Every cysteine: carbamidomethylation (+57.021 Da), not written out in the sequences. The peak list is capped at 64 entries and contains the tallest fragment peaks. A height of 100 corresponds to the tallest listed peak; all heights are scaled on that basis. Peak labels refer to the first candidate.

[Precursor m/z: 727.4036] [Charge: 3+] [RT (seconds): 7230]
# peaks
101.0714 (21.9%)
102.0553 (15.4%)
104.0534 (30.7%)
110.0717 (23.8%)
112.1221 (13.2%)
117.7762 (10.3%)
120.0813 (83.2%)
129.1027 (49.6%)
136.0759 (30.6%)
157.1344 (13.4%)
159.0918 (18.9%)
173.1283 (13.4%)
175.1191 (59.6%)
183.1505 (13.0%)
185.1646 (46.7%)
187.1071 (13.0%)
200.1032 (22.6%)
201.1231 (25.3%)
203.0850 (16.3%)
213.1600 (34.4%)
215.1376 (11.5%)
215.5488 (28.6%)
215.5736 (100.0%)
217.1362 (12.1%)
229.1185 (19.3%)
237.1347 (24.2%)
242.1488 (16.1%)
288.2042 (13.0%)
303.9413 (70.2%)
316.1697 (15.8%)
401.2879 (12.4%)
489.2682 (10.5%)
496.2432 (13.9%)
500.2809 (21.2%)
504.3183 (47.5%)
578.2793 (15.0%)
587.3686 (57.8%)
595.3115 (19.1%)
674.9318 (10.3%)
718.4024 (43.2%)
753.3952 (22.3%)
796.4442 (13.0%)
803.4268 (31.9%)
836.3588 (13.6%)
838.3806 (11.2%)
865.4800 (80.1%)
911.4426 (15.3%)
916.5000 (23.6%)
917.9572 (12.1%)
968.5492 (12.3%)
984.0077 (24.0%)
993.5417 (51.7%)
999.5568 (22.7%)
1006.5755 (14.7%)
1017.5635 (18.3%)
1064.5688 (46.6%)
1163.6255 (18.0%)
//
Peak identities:
175.1191: y1 +R
288.2042: y2 +I
401.2879: y3 +I
587.3686: y4 +W
718.4024: y5 +M
865.4800: y6 +F
993.5417: y7 +Q
1064.5688: y8 +A
1163.6255: y9 +V
504.3183: b4
803.4268: b7 +PSD
916.5000: b8 +I
1017.5635: b9 +T
999.5568: b9-H2O
500.2809: b9-H2O++
173.1283: int TV-CO
185.1646: int LV-CO
200.1032: int AQ
201.1231: int TV
213.1600: int LV
215.1376: int IT
229.1185: int DI
578.2793: int FMWI
101.0714: immonium Q
104.0534: immonium M
120.0813: immonium F
136.0759: immonium Y
159.0918: immonium W
Rank 1: KYLVPSDITVAQFMWIIR (0.99)
Elemental formula: C104H162N24O25S
Precursor error: +1.2 ppm
Share of listed intensity explained: 59%
Order not fixed by the main ion series: K1-V4, P5-D7

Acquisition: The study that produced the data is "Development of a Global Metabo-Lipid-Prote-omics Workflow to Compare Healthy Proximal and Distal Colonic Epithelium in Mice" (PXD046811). Sample species: Mus musculus. Sample conditions: genotype: wild type; health: healthy. Digested with trypsin. Instrument: Q Exactive HF-X, HCD.